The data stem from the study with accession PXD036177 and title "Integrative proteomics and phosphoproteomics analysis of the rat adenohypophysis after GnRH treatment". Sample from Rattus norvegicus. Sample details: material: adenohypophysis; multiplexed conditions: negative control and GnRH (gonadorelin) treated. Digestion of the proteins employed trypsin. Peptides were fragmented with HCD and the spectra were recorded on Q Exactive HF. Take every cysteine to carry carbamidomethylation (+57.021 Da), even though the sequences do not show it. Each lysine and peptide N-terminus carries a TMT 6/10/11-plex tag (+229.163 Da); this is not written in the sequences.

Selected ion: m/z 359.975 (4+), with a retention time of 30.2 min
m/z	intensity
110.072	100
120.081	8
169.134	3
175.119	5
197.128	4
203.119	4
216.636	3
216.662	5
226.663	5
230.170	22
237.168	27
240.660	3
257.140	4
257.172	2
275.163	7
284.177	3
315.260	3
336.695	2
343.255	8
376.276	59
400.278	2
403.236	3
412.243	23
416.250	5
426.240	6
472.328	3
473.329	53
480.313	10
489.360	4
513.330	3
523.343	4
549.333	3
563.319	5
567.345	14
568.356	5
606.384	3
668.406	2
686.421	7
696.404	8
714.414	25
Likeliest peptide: LHSFHIPK
Reliability: 0.99
Close rivals: none
PTMs: only the fixed ones
Calculated mass: 1435.8705 Da
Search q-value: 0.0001
Taxon: Rattus norvegicus
Stretches of unproven order: none
Assigned peaks:
* 110.07 = Imm-H
* 120.08 = Imm-F
* 230.17 = whole tag
* 237.17 = y2++
* 240.66 = b2++
* 284.18 = b3++
* 315.26 = a1
* 343.26 = b1
* 376.28 = y1
* 426.24 = b5++
* 473.33 = y2
* 480.31 = b2
* 549.33 = b3-H2O
* 567.35 = b3
* 686.42 = a4
* 696.40 = b4-H2O
* 714.41 = b4